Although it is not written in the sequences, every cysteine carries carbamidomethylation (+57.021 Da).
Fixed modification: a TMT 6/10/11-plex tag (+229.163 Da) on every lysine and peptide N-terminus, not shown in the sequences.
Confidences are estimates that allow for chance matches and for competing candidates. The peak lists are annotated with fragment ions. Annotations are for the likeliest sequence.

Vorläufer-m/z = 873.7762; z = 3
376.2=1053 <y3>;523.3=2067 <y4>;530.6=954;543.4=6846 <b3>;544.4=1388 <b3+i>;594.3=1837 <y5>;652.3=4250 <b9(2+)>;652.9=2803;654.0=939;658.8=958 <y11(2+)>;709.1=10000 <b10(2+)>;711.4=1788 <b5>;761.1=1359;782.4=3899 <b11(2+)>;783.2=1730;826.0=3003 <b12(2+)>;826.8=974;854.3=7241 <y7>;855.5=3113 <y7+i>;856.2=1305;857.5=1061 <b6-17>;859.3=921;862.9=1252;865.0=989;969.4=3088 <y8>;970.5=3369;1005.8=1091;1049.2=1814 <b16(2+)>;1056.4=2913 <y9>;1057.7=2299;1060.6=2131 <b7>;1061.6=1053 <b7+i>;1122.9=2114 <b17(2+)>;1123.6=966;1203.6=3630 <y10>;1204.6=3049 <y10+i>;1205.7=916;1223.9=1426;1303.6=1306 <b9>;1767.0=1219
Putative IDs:
1) TLVPAYWNEIFSDPYAFNSR, confident, 99%
Modified residues: only the fixed ones | Chemical formula: C121[13C]4H176N27[15N]O34 | Monoisotopic mass: 2618.3008 Da | Mass error: +2.3 ppm | Share of listed intensity explained: 74% | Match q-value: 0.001 | Protein match: Transmembrane protein 56 (PAPYR_2853, A0ABQ8UP87) | Organism: Paratrimastix pyriformis | Observed mass: 2618.307 Da | Specificity: one end was not made by the enzyme | Order not shown by the fragments: T1-V3, P4-A5, Y6-W7, N8-E9, P14-Y15, N18-R20

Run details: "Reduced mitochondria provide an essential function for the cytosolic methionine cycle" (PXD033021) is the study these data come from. This one is from Paratrimastix pyriformis. Sample details: material: cells; tmt channels: differential centrifugation subcellular fractions (LOPIT). Protease: trypsin. Instrument used: Orbitrap Fusion. Fragmentation used: CID. Fragment tolerance: 0.5 m/z.